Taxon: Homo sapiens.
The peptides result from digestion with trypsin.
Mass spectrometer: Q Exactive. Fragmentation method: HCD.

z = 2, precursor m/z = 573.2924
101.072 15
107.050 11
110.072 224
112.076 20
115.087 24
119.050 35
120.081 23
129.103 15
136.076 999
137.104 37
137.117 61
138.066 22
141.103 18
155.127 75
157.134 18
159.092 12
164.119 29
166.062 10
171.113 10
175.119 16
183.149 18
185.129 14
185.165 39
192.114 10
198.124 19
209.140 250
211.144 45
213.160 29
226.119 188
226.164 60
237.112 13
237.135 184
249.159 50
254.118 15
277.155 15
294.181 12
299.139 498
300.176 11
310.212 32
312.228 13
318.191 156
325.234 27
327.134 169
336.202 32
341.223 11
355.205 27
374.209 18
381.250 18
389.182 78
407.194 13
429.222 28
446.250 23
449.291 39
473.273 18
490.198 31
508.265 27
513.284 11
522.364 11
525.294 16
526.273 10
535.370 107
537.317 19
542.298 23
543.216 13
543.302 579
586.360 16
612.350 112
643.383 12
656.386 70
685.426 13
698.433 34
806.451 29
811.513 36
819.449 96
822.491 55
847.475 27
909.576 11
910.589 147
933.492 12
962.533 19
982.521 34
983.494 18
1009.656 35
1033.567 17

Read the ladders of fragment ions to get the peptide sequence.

The precursor at m/z 573.2924, charge 2+, has a neutral mass of 1144.570 Da.

y series, read from the C-terminus, beginning at water plus a proton (19.018):
y1 155.127: +136.109 = K(+8.01)
y2 318.191: +163.064 = Y
y3 446.250: +128.059 = Q
y4 543.302: +97.052 = P
y5 656.386: +113.084 = L/I
y6 819.449: +163.063 = Y
y7 982.521: +163.072 = Y
Whole peptide (MH+) minus the last y ion: 163.06 = Y

b ladder from the N-terminus, baseline proton = 1.007:
b2 327.134: +326.127 = a gap consistent with Y + Y
b3 490.198: +163.064 = Y

The match is the peptide YYYIPQYK[Label:13C(6)15N(2)]. Its calculated mass is 1144.568 Da. Caveat: nothing in these steps tells L from I.

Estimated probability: 99%
Peak assignments: 101.072 (imm Q) | 136.076 (imm Y) | 137.117 (y1-H2O) | 155.127 (y1) | 183.149 (internal-IP-CO) | 198.124 (internal-PQ-CO) | 211.144 (internal-IP) | 226.119 (internal-PQ) | 249.159 (internal-YI-CO) | 277.155 (internal-YI) | 299.139 (a2) | 318.191 (y2) | 327.134 (b2) | 374.209 (internal-YIP) | 389.182 (internal-PQY) | 429.222 (y3-NH3) | 446.250 (y3) | 490.198 (b3) | 525.294 (y4-H2O) | 526.273 (y4-NH3) | 543.302 (y4) | 656.386 (y5) | 819.449 (y6) | 982.521 (y7)